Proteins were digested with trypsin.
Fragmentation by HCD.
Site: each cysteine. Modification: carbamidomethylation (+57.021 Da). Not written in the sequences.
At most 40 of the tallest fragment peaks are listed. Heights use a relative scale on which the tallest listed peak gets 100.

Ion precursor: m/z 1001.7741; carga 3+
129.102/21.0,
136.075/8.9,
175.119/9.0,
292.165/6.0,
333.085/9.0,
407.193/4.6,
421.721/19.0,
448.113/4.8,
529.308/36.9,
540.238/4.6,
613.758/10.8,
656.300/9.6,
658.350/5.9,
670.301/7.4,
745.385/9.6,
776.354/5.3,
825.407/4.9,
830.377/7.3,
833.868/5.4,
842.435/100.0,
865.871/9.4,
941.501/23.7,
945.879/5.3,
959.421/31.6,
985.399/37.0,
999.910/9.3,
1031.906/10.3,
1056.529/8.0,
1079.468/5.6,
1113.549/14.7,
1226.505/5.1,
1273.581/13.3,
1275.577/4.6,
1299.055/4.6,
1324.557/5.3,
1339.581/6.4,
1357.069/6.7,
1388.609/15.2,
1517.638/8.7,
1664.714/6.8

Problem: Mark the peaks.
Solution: y7 (842.435) | y4 (529.308) | y8 (941.501) | y7++ (421.721) | y12 (1388.609) | y10 (1113.549) | y11 (1273.581) | b10++ (613.758) | b17++ (1031.906) | y6 (745.385) | b14++ (865.871) | internal DCG (333.085) | y1 (175.119) | immonium Y (136.075) | y13 (1517.638) | y9 (1056.529) | b11++ (670.301) | y14 (1664.714) | b11 (1339.581) | b2 (292.165) | y5 (658.350) | b9 (1079.468) | b15++ (945.879) | b10 (1226.505) | y7-NH3 (825.407) | internal DCGD (448.113) | b9++ (540.238) | y22++ (1299.055) | b3 (407.193)

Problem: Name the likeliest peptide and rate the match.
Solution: YKDSAQRDDM(+15.99)IFEDCGDVPSEPKER [confident, 98%]